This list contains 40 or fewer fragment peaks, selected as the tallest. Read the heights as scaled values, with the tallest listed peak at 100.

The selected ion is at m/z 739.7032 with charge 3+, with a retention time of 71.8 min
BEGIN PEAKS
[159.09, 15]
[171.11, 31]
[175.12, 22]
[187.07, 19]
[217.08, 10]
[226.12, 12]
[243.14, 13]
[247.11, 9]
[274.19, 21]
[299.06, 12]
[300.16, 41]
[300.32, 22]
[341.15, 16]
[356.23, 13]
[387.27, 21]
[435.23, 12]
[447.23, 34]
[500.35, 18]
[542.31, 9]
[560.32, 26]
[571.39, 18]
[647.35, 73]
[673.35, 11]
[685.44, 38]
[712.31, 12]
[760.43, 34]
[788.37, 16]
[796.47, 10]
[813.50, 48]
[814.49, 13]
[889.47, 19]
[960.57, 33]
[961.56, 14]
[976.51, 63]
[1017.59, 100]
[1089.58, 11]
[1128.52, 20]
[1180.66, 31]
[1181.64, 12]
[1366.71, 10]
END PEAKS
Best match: NKIWMDPNEISEISLANSR
Chance of being right: 0.99
PTMs: none; Chemical formula: C95H153N27O32S; Theoretical neutral mass: 2216.0896 Da; Precursor mass error: -0.8 ppm; Intensity explained: 43%; Bonds covered: 13 of 18
Ion assignments: 175.12 [y1]; 447.23 [y4]; 560.32 [y5]; 647.35 [y6]; 760.43 [y7]; 889.47 [y8]; 976.51 [y9]; 1089.58 [y10]; 243.14 [b2]; 356.23 [b3]; 542.31 [b4]; 673.35 [b5]; 788.37 [b6]; 1128.52 [b9]; 226.12 [b2-NH3]; 217.08 [internal SE]; 341.15 [internal PNE]; 159.09 [W immonium]
Looks chimeric with: LGEYGFQNALIVR [z=2] - 171.11 [b2]; 274.19 [y2]; 300.16 [b3]; 387.27 [y3]; 500.35 [y4]; 571.39 [y5]; 685.44 [y6]; 813.50 [y7]; 960.57 [y8]; 1017.59 [y9]; 1366.71 [y12]

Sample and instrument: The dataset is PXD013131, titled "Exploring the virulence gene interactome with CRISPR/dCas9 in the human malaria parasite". Derived from Plasmodium falciparum 3D7. Conditions of this sample: strain: 3D7. The digestion used trypsin. Recorded with HCD fragmentation (instrument: Q Exactive HF-X).